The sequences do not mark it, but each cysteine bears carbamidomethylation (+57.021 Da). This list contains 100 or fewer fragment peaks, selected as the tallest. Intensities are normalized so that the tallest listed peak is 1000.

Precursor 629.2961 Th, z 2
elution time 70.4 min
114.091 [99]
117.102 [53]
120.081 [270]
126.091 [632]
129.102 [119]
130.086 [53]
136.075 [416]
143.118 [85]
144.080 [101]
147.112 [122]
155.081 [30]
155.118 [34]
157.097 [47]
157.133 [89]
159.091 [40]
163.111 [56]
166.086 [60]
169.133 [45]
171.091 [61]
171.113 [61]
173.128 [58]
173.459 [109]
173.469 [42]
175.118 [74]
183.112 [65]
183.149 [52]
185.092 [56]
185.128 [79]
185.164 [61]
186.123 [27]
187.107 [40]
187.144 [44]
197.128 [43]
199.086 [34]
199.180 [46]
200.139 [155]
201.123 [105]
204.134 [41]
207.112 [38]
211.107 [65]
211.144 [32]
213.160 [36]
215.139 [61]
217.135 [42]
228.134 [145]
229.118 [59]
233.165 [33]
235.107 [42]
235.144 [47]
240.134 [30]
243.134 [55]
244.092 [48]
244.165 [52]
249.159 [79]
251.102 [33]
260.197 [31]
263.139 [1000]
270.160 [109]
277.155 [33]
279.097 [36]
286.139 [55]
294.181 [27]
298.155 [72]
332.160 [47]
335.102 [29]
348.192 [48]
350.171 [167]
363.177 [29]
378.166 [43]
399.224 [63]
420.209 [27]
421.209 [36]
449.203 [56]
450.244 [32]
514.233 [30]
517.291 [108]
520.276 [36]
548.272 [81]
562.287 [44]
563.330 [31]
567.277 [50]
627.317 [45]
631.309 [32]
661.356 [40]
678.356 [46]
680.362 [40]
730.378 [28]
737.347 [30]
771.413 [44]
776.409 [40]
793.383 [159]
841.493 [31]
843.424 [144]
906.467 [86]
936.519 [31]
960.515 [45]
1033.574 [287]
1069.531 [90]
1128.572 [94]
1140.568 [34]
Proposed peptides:
#1 LGLDYVSCSPF - 50%
#2 IGLDYVSCSPF - 50%
Leucine and isoleucine cannot be told apart here.
Matched peaks for the leading candidate: 166.086 is y1, 263.139 is y2, 350.171 is y3, 171.113 is b2, 399.224 is b4, 562.287 is b5, 661.356 is b6, 332.160 is y3-H2O, 730.378 is b7-H2O, 143.118 is a2, 286.139 is internal GLD, 335.102 is internal SCS, 378.166 is internal DYV, 449.203 is internal GLDY, 120.081 is imm F, 136.075 is imm Y

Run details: Mouse cecal microbial communities were incubated anaerobically in diluted medium with inulin, either unlabeled or uniformly 13C-labeled, to trace substrate assimilation into proteins by proteomic stable isotope probing. Samples were taken over a 24-hour time course (0–24 h) with biological replicates and analysed by label-free metaproteomics. Enzymatic digestion was performed using trypsin. Instrument = Orbitrap Fusion; fragmentation = HCD.